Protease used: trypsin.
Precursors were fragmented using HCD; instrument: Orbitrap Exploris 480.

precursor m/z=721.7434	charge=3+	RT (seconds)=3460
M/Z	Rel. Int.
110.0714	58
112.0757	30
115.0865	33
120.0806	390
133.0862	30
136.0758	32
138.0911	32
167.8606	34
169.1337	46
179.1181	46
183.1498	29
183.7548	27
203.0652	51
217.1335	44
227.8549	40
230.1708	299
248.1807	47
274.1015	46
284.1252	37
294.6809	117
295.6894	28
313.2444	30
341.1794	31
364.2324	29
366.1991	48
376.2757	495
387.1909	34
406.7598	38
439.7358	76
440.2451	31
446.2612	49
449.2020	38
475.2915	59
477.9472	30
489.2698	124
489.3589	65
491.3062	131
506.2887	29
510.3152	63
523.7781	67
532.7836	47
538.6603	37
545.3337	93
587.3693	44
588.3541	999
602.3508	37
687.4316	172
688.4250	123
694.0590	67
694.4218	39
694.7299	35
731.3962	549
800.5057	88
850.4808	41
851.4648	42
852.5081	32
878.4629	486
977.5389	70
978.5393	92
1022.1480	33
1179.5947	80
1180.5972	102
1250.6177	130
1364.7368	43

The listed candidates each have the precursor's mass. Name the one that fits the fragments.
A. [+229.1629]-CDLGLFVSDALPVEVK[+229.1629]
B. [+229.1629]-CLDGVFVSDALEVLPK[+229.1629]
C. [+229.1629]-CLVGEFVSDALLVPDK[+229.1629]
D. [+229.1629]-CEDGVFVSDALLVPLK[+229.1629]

C

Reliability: very high
Annotated peaks: 376.2757 (y1); 491.3062 (y2); 588.3541 (y3); 294.6809 (y3²⁺); 687.4316 (y4); 800.5057 (y5); 446.2612 (b2); 545.3337 (b3); 602.3508 (b4); 731.3962 (b5); 878.4629 (b6); 977.5389 (b7); 1179.5947 (b9); 1250.6177 (b10); 850.4808 (y14-H2O²⁺); 203.0652 (internal SD); 274.1015 (internal SDA); 449.2020 (internal FVSD); 120.0806 (immonium F); 230.1708 (intact tag); 1180.5972 (b9 13C)